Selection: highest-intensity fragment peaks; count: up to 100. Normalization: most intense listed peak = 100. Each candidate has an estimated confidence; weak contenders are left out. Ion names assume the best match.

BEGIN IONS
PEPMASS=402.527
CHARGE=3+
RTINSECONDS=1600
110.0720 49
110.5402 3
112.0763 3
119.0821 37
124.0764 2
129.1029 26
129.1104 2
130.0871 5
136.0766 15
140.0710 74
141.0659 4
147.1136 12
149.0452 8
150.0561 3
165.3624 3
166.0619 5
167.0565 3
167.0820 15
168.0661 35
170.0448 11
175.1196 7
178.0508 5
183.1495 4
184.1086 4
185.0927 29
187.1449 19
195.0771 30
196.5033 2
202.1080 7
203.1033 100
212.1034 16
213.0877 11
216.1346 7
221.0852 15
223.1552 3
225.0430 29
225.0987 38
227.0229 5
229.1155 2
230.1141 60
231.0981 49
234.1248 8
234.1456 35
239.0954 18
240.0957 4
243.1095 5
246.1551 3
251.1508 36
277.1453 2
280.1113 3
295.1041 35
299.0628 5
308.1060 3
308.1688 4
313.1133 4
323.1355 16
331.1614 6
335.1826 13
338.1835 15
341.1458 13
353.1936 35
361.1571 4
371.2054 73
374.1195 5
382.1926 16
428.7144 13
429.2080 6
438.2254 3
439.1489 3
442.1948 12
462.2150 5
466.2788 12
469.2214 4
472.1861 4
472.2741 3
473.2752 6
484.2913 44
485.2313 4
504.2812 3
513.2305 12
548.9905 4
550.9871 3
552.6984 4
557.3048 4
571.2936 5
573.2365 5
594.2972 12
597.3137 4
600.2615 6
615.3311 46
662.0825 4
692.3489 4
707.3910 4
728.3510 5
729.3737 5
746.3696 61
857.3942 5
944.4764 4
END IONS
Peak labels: a2 at 203.1033, y3 at 371.2054, y6 at 746.3696, TQ internal at 230.1141, b2 at 231.0981, H immonium at 110.0720, y5 at 615.3311, y4 at 484.2913, HS internal at 225.0987, IH internal at 251.1508, y2 at 234.1456, y3-18 at 353.1936, y1-18 at 129.1029, TQ-18 internal at 212.1034, MIH internal at 382.1926, IHS internal at 338.1835, y7-18^2+ at 428.7144, MMIH internal at 513.2305, y1 at 147.1136, y4-18 at 466.2788, b4-18 at 442.1948, b2-18 at 213.0877, y2-18 at 216.1346, y7-17^2+ at 429.2080, y1-17 at 130.0871, b5-18 at 573.2365, MIHS internal at 469.2214, y5^2+ at 308.1688, TQM internal at 361.1571, IH-28 internal at 223.1552
ID: TETQMMIHSK
Conf.: 0.99
Modifications: none; Molecular formula: C49H84N14O17S2; Calculated monoisotopic mass: 1204.5580 Da; Share of listed intensity explained: 56%; Cleavages seen: 7 of 9; Protein: G-protein coupled receptor 183 (GPR183, P32249); Neutral mass: 1204.559 Da; Stretches of unproven order: T1-E2, T3-Q4

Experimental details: The sample material stems from Homo sapiens. Dissociation method: HCD.